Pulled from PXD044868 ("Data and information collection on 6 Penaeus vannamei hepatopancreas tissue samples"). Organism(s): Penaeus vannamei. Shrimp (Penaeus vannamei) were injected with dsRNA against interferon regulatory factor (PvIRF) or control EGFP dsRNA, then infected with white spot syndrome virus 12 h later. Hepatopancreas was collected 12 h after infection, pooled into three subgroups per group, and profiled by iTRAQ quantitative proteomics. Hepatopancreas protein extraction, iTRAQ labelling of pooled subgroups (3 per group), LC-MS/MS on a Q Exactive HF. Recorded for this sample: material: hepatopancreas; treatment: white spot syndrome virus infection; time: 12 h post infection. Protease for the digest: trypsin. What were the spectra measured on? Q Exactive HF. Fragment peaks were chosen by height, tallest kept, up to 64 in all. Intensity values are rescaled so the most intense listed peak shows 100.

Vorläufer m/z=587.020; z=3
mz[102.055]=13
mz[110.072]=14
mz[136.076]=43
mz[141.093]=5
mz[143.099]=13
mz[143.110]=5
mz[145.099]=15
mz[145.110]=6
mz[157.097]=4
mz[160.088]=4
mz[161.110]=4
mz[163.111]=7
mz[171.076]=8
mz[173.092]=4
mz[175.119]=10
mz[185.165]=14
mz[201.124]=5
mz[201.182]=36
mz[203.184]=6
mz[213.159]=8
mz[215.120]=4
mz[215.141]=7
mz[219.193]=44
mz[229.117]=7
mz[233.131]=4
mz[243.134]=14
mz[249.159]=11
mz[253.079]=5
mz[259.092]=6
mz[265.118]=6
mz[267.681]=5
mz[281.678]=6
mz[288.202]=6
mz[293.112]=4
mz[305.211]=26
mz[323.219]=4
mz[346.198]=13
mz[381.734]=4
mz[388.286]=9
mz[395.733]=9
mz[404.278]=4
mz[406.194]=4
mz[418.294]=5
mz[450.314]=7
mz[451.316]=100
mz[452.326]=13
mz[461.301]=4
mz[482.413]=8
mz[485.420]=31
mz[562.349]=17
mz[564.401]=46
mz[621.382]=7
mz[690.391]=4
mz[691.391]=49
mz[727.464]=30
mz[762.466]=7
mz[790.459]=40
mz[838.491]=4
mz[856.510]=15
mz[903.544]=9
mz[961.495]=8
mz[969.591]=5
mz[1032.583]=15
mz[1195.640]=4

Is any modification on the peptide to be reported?
Yes, the peptide bears an iTRAQ 8-plex tag on the N-terminus, deamidation on Q7 and an iTRAQ 8-plex tag on K10.

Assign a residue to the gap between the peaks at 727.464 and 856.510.
A gap of 129.046 fits glutamine (Q) with deamidation, residue mass 129.043.

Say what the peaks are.
136.076 [imm Y], 305.211 [cleaved tag], 406.194 [internal-LQ(+0.98)Y], 451.316 [y1], 564.401 [y2], 727.464 [y3], 762.466 [a5], 790.459 [b5], 838.491 [y4-H2O], 856.510 [y4], 903.544 [b6], 969.591 [y5], 1032.583 [b7], 1195.640 [b8]

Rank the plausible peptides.
1) (+304.21)-DISGLLQ(+0.98)YLK(+304.21): 98%

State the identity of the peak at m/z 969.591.
mz=969.591; ion=y5; description=the last 5 residues (LQYLK), charge 1+